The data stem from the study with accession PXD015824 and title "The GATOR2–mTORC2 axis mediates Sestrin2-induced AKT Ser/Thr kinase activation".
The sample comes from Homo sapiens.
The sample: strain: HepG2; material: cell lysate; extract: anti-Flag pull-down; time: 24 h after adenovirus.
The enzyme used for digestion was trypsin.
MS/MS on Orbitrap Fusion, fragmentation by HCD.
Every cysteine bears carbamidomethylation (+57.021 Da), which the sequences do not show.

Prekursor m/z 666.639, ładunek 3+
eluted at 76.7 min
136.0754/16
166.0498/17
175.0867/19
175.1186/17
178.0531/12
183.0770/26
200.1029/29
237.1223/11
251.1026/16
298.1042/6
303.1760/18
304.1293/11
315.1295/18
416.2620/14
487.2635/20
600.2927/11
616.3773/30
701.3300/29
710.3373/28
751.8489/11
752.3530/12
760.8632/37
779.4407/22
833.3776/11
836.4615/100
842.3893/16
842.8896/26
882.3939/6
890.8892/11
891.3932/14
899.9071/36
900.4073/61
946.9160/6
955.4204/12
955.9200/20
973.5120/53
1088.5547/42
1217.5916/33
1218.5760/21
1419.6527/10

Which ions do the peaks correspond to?
175.1186 [y1 +R], 303.1760 [y2 +Q], 416.2620 [y3 +I], 616.3773 [y5 +SL], 779.4407 [y6 +Y], 836.4615 [y7 +G], 973.5120 [y8 +H], 487.2635 [y8^2], 1088.5547 [y9 +D], 1217.5916 [y10 +E], 1419.6527 [y11 +W[Oxidation]], 710.3373 [y11^2], 760.8632 [y12^2 +T], 842.3893 [y13^2 +Y], 899.9071 [y14^2 +D], 200.1029 [b2 +AQ], 315.1295 [b3 +D], 600.2927 [y10-H2O^2], 701.3300 [y11-H2O^2], 751.8489 [y12-H2O^2], 752.3530 [y12-NH3^2], 833.3776 [y13-H2O^2], 891.3932 [y14-NH3^2], 955.4204 [y15-NH3^2], 183.0770 [b2-NH3], 298.1042 [b3-NH3], 251.1026 [YS internal], 304.1293 [TW[Oxidation] internal], 136.0754 [imm Y], 842.8896 [y13^2 13C], 900.4073 [y14^2 13C], 955.9200 [y15-NH3^2 13C]

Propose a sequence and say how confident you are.
1) AQDYTW[Oxidation]EDHGYSLIQR - fairly high, 90%

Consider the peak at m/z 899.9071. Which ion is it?
m/z 899.9071 corresponds to y14^2, i.e. the last 14 residues (DYTWEDHGYSLIQR), charge 2+.